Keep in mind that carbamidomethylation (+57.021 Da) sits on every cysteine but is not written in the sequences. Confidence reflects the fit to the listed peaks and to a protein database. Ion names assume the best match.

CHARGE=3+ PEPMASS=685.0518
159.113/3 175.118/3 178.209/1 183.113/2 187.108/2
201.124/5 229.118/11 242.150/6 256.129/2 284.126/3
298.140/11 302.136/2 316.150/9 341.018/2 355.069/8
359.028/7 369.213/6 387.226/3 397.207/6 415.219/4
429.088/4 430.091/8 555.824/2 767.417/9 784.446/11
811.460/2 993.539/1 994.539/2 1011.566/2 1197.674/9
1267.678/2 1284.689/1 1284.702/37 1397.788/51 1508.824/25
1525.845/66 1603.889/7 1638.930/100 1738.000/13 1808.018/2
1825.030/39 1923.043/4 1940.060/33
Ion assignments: y1 +R = 175.118 | y7 = 784.446 | y9 +NL = 1011.566 | y10++ +V = 555.824 | y11 +S = 1197.674 | y12 +S = 1284.702 | y13 +L = 1397.788 | y14 +Q = 1525.845 | y15 +L = 1638.930 | y16 +V = 1738.000 | y17 +S = 1825.030 | y18 +D = 1940.060 | b2 +LD = 229.118 | b3 +S = 316.150 | b4 +V = 415.219 | y7-NH3 = 767.417 | y9-NH3 = 994.539 | y12-NH3 = 1267.678 | y14-NH3 = 1508.824 | y15-NH3++ = 811.460 | y17-NH3 = 1808.018 | y18-NH3 = 1923.043 | b3-H2O = 298.140 | b4-H2O = 397.207 | a2 = 201.124 | a4 = 387.226 | int(SV-CO) = 159.113 | int(SV) = 187.108 | int(LQ) = 242.150 | int(DSV-H2O) = 284.126 | int(DSV) = 302.136
Sequences that fit: {"LDSVLQLSSVNLPGGELRR": 0.99}
Formula: C88H153N27O29; Precursor mass error: +0.4 ppm; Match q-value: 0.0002; Observed mass: 2052.134 Da; Order taken from the database: N11-L12, P13-R18

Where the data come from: Species listed for the study: Spodoptera frugiperda and Trichoplusia ni. Proteins were digested with trypsin. The peak lists were processed by MaxQuant, which moves fragments of known charge to their 1+ m/z.